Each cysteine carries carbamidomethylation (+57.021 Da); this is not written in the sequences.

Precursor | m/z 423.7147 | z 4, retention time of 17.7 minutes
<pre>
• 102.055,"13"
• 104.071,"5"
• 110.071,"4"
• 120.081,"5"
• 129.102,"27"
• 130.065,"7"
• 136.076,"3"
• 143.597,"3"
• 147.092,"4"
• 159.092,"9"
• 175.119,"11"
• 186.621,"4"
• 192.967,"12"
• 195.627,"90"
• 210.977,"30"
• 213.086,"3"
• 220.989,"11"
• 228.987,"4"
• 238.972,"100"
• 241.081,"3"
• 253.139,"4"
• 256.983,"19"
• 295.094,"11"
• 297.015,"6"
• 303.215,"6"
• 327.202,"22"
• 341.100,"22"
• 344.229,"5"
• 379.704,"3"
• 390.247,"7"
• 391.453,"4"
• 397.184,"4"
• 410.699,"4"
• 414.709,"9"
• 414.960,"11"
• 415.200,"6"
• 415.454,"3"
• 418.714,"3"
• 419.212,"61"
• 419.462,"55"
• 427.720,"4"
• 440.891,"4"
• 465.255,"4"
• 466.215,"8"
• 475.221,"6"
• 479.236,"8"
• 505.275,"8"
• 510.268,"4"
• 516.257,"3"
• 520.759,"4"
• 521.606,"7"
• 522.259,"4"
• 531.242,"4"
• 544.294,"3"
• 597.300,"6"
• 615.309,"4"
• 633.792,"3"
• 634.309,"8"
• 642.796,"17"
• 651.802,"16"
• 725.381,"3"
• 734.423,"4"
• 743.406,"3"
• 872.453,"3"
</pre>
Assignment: EERLSKEWEDSKR [99%]
PTMs: none; Chemical formula: C71H114N22O26; Monoisotopic mass: 1690.8275 Da; Error: +1.3 ppm; Matched intensity: 51%; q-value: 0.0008; Protein match: Chromogranin-A (CHGA, P10645); Location: 329-341; Stretches of unproven order: E2-R3, L4-S5
Interpreted peaks:
102.055  a1
143.597  y2-NH3++
159.092  W immonium
175.119  y1
186.621  y3-H2O++
195.627  y3++
241.081  b2-H2O
253.139  y4++
303.215  y2
390.247  y3
391.453  y12++++
397.184  b3-H2O
410.699  y6++
415.200  b3
419.212  parent-H2O++++
419.462  parent-NH3++++
427.720  b7-H2O++
466.215  y7-H2O++
475.221  y7++
505.275  y4
510.268  b4-H2O
520.759  b8-H2O++
521.606  y12+++
597.300  b5-H2O
615.309  b5
634.309  y5
642.796  b10-H2O++
651.802  b10++
743.406  b6
872.453  b7

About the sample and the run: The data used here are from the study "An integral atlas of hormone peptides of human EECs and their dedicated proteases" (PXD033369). Derived from Homo sapiens. Experimental condition: genotype: wild type. Proteolytic digestion was not part of the sample preparation. The peptides were measured on Orbitrap Exploris 480.